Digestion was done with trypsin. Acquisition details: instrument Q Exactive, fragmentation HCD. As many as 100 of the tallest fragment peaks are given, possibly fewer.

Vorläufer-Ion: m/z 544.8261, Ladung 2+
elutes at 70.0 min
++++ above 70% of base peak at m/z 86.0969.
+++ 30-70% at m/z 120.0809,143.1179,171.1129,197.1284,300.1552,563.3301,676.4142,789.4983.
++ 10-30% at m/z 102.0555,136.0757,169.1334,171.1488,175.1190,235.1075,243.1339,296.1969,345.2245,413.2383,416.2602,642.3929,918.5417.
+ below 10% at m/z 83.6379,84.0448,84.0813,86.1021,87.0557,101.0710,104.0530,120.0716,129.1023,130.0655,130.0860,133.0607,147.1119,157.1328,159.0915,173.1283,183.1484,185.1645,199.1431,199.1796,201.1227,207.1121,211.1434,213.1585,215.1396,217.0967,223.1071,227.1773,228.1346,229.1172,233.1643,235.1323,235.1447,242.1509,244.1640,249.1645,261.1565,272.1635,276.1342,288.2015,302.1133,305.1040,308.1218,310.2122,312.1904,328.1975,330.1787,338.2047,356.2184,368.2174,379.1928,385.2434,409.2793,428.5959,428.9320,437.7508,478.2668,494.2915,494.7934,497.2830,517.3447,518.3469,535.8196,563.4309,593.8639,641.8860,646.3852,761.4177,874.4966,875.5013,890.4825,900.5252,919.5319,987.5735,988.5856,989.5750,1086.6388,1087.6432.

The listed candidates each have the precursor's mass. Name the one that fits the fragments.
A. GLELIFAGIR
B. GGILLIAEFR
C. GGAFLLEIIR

GLELIFAGIR, choice A. Per candidate, the matched b and y ions number 11 for A, 2 for B and 2 for C.

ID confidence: 0.99
Ion assignments: 86.0969 -> imm L/I, 563.3301 -> y5, 143.1179 -> a2, 171.1129 -> b2, 676.4142 -> y6, 300.1552 -> b3, 120.0809 -> imm F, 789.4983 -> y7, 175.1190 -> y1, 416.2602 -> y4, 413.2383 -> b4, 918.5417 -> y8, 345.2245 -> y3, 102.0555 -> imm E, 243.1339 -> internal-LE, 215.1396 -> internal-LE-CO, 199.1796 -> internal-LI-CO, 84.0448 -> imm E-H2O, 385.2434 -> a4, 288.2015 -> y2, 227.1773 -> internal-LI, 535.8196 -> precursor-H2O 2+, 328.1975 -> y3-NH3, 900.5252 -> y8-H2O, 338.2047 -> internal-LEL-H2O, 276.1342 -> internal-FAG, 356.2184 -> internal-LEL, 272.1635 -> a3, 242.1509 -> internal-AGI